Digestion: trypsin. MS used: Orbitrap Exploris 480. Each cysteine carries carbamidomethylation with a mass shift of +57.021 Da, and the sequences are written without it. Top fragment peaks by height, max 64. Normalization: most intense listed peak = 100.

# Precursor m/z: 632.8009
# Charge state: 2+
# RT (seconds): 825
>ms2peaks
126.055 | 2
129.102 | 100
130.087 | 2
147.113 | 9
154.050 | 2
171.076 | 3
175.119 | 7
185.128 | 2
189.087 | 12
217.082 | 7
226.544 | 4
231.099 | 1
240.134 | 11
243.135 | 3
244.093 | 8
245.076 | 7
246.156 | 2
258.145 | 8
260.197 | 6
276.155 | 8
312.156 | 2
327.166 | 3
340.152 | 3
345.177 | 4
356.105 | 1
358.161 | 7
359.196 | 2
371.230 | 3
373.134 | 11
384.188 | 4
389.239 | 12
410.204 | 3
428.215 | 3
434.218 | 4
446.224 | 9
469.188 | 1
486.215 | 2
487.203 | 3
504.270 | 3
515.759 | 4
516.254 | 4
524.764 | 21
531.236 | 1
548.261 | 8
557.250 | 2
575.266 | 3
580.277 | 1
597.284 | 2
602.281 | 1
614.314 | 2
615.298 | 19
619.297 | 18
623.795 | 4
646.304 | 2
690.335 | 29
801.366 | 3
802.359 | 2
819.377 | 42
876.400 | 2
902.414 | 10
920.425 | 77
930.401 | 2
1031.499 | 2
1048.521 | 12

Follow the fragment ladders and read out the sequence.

For precursor m/z 632.8009 and charge 2+: neutral mass 1263.587 Da.

y ions, from the C-terminus, starting at water plus a proton (19.018):
y1 175.119: +156.101 = R
y2 246.156: +71.037 = A
y4 434.218: +188.062 = tentatively G + M, or S + T, order unknown
y5 548.261: +114.043 = N
y6 619.297: +71.036 = A
y7 690.335: +71.038 = A
y8 819.377: +129.042 = E
y9 920.425: +101.048 = T
y10 1048.521: +128.096 = K
Last y ion to whole peptide (MH+): 216.07 = tentatively D + T, or E + S, order unknown

Reading the b ions from the N-terminus, with a proton (1.007) as the start:
b2 217.082: +216.075 = tentatively D + T, or E + S, order unknown
b3 345.177: +128.095 = K
b4 446.224: +101.047 = T
b5 575.266: +129.042 = E
b6 646.304: +71.038 = A

Sequence with mass gaps: (216.075 Da)KTEAAN(188.062 Da)AR.

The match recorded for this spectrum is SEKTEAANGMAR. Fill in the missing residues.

- SE: calculated 216.075, observed 216.075
- GM: calculated 188.062, observed 188.062
The peptide's calculated mass is 1263.588 Da.

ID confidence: 0.99
Matched peaks:
mz,ion
175.119,y_1
189.087,a_2
217.082,b_2
231.099,int TE
240.134,int EK-H2O
246.156,y_2
258.145,int EK
327.166,b_3-H2O
345.177,b_3
359.196,int EKT
428.215,b_4-H2O
434.218,y_4
446.224,b_4
515.759,y_10-H2O^2
516.254,y_10-NH3^2
524.764,y_10^2
531.236,y_5-NH3
548.261,y_5
575.266,b_5
580.277,y_11-H2O^2
619.297,y_6
623.795,precursor-H2O^2
646.304,b_6
690.335,y_7
801.366,y_8-H2O
819.377,y_8
902.414,y_9-H2O
920.425,y_9
1031.499,y_10-NH3
1048.521,y_10